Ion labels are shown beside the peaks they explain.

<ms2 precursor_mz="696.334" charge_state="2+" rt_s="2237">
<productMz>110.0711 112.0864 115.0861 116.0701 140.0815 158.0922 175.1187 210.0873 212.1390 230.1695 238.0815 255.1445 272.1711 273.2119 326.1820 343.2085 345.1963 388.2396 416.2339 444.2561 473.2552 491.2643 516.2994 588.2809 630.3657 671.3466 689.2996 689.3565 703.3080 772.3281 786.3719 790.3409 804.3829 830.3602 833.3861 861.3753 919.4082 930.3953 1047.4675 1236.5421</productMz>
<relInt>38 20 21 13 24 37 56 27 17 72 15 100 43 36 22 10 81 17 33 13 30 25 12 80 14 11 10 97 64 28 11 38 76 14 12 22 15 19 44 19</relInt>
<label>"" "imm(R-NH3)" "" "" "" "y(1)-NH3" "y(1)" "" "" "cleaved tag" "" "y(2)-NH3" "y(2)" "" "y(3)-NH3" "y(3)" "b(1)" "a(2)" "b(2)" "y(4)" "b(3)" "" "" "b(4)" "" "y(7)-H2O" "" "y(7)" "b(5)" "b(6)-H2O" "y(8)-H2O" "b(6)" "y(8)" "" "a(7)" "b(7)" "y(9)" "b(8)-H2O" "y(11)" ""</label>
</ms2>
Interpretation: [TMT6plex]-DAGN[Deamidated]DSASTAPR
Confidence: 99%
Mods: a TMT 6/10/11-plex tag on the N-terminus and deamidation on N4; Elemental formula: C52[13C]4H91N16[15N]O24; Monoisotopic mass: 1390.6527 Da; Explained intensity: 79%; Cleavages seen: 11 of 11; Source protein: Oxidation resistance protein 1 (OXR1, Q8N573); Location: 318-329; Species: Homo sapiens; Residues whose order the peaks leave open: none

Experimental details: This one is from Homo sapiens. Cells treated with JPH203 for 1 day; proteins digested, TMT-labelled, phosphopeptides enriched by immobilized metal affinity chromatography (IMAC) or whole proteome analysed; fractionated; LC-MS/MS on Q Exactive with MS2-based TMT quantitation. Recorded for this sample: strain: KKU-055; material: biliary tract cancer cells; extract: whole proteome. The proteins had been digested by trypsin. Mass spectrometer used: Q Exactive.